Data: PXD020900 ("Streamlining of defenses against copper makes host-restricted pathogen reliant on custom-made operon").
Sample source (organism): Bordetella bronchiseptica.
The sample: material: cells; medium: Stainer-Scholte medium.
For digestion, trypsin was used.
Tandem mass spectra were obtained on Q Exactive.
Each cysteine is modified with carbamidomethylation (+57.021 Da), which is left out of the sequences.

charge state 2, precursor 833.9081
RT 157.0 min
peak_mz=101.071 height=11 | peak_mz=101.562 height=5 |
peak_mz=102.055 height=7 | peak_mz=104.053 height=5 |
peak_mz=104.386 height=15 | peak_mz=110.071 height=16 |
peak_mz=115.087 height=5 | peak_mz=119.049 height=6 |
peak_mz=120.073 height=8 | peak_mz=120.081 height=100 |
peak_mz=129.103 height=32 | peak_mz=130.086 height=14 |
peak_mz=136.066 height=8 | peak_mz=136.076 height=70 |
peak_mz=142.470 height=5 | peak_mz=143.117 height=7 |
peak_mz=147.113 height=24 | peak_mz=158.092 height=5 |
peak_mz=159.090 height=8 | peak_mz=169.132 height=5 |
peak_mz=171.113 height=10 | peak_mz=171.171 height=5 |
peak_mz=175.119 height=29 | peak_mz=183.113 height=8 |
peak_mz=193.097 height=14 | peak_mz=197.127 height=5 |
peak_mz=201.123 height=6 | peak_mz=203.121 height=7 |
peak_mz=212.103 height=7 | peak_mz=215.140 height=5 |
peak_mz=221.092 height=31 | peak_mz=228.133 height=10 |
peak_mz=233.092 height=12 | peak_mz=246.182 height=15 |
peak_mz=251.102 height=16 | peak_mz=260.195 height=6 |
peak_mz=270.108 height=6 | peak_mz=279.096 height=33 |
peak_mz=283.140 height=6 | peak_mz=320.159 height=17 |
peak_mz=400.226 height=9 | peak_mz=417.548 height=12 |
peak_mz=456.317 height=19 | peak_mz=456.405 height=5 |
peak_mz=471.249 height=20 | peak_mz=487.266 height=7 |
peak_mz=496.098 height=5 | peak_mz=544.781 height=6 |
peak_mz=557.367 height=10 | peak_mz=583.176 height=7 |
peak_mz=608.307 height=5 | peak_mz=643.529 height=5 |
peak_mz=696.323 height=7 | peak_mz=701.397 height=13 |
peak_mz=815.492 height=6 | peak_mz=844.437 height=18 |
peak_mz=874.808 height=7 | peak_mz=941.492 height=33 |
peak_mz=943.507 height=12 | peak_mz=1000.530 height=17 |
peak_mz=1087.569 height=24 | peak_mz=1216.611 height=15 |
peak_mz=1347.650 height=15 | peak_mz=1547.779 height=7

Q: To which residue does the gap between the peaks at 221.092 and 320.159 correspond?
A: Gap: 99.067 | Match: valine (V) | Residue mass: 99.068

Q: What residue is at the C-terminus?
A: R, arginine.

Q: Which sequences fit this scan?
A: GYVMESGEITLSGPAR
Match probability: 99%

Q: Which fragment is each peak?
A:
136.076  imm(Y)
221.092  b2
175.119  y1
1087.569  y11
320.159  b3
1000.530  y10
1347.650  y13
1216.611  y12
193.097  a2
701.397  y7
943.507  y9
400.226  y4
102.055  imm(E)
487.266  y5
104.053  imm(M)
158.092  y1-NH3